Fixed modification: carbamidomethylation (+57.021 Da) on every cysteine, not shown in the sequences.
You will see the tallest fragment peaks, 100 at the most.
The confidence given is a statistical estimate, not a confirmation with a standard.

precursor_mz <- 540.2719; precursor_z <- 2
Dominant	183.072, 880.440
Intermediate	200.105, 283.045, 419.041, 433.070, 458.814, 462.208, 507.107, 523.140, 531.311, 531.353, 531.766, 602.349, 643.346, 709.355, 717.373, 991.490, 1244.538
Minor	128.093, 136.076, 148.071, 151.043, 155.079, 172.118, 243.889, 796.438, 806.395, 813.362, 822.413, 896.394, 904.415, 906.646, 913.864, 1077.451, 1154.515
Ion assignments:
531.311,y5
602.349,y6
717.373,y7
880.440,y8
200.105,b2
136.076,Imm-Y
Peptide call: AQYDAEIAAK
Reliability: 0.90
Modified residues: none
Molecular formula: C47H74N12O17
Precursor mass error: -0.2 ppm
Backbone bonds with an ion: 4 of 9
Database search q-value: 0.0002
Measured neutral mass: 1078.529 Da
Order taken from the database: A1-Q2, E6-K10

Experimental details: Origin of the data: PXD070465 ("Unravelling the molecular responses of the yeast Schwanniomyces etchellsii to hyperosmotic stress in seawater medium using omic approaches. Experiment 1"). Sample details: organism: Schwanniomyces etchellsii; strain: CECT 11406; material: yeast cells. Proteins were proteolysed with trypsin. The experiment used TripleTOF 6600+ as its mass spectrometer.